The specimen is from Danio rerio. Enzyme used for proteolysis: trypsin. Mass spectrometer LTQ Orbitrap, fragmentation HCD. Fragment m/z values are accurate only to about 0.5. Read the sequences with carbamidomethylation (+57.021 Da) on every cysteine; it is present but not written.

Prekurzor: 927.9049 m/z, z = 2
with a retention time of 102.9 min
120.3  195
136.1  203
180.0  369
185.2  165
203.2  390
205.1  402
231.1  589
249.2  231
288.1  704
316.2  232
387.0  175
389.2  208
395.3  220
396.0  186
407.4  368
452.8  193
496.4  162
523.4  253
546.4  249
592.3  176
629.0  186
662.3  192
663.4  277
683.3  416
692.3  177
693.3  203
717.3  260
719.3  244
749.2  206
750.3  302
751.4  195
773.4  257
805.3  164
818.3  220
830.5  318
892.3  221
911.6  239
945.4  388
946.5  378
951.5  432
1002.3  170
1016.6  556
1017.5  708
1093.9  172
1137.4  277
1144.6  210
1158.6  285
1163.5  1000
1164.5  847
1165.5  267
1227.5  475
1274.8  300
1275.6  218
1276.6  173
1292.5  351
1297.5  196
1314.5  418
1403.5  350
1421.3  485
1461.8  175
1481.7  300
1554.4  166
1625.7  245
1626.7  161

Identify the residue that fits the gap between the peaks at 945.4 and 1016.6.
A difference of 71.2 is observed; it matches alanine (A), residue mass 71.0.

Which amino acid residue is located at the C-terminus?
That is lysine (K).

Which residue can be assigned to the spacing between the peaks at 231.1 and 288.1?
Difference 57.0, in line with glycine (G) (residue mass 57.0).

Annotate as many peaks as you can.
y3 = 395.3, y4 = 523.4, y5 = 683.3, y6 = 830.5, y7 = 945.4, y8 = 1016.6, y9 = 1163.5, b2 = 231.1, b3 = 288.1, b6 = 692.3, b5-H2O = 546.4, b11-H2O = 1314.5, a2 = 203.2, imm. F = 120.3, y9 13C = 1164.5

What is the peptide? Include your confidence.
1. TEGFEQFADFCQTFK (prob. 98%)

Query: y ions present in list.
y3, y4, y5, y6, y7, y8 and y9.